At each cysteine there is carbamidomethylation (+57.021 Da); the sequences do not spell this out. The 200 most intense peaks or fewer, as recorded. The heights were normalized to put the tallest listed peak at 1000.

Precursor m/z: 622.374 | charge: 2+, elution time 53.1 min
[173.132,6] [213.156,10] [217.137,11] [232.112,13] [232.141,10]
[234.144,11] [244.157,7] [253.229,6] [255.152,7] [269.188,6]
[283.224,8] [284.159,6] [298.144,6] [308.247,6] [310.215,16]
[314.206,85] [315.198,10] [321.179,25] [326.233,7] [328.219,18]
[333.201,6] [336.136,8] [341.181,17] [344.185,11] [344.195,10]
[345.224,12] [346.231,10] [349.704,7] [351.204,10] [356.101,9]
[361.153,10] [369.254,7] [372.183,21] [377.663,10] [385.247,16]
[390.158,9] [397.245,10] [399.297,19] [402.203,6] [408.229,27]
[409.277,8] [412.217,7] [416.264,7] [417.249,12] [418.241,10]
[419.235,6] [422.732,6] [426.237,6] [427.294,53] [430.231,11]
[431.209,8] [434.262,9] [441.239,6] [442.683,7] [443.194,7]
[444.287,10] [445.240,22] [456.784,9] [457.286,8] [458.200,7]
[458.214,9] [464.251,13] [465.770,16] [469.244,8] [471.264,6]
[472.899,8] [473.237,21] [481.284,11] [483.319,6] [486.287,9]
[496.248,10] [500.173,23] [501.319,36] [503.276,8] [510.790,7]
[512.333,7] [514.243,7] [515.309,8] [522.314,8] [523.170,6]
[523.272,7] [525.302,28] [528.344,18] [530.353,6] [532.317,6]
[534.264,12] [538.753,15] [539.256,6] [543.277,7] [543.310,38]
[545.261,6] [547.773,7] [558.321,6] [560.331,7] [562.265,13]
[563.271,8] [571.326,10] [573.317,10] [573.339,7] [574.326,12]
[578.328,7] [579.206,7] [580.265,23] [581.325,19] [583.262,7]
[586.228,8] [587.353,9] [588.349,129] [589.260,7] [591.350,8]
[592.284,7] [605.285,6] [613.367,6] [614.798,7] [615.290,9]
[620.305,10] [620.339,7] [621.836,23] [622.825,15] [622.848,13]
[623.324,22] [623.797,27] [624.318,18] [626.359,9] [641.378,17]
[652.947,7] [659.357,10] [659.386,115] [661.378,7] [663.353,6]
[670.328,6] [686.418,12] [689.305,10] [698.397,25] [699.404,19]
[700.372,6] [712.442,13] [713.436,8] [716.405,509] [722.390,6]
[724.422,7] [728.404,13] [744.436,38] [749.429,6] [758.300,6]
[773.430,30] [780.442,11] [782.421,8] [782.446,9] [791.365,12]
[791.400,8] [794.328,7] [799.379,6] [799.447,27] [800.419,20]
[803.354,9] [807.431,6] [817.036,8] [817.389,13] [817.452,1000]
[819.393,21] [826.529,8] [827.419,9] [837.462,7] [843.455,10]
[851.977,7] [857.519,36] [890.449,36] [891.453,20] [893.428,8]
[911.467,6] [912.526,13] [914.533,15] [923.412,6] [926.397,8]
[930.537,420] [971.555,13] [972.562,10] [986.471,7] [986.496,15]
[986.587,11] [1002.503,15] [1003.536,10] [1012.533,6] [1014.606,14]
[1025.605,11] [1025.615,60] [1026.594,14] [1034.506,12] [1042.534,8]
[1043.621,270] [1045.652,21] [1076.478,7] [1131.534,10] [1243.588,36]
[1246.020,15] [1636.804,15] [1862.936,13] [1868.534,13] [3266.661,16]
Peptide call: TVLITGASGVLGR
Est. probability: 0.99
PTMs: none
Molecular formula: C54H98N16O17
Monoisotopic mass: 1242.7296 Da
Matched intensity: 61%
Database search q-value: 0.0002
Order not shown by the fragments: T1-V2, G12-R13
Assignments: 232.141 [y2+], 345.224 [y3+], 444.287 [y4+], 501.319 [y5+], 588.349 [y6+], 659.386 [y7+], 716.405 [y8+], 817.452 [y9+], 930.537 [y10+], 465.770 [y10++], 1043.621 [y11+], 522.314 [y11++], 314.206 [b3+], 427.294 [b4+], 528.344 [b5+], 571.326 [y6-NH3+], 641.378 [y7-H2O+], 698.397 [y8-H2O+], 349.704 [y8-H2O++], 799.447 [y9-H2O+], 800.419 [y9-NH3+], 912.526 [y10-H2O+], 1025.615 [y11-H2O+], 1026.594 [y11-NH3+], 409.277 [b4-H2O+], 782.446 [b9-H2O+], 173.132 [a2+], 399.297 [a4+], 613.367 [precursor-H2O++], 385.247 [internal LITG], 699.404 [y8-H2O+ M+1]

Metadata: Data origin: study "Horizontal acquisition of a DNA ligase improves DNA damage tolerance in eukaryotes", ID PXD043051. Sample: Adineta vaga. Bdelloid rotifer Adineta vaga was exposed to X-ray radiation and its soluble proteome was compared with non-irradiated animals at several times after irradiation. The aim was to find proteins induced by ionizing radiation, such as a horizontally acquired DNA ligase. The proteins had been digested by trypsin. Measurements were performed with timsTOF Pro as the instrument.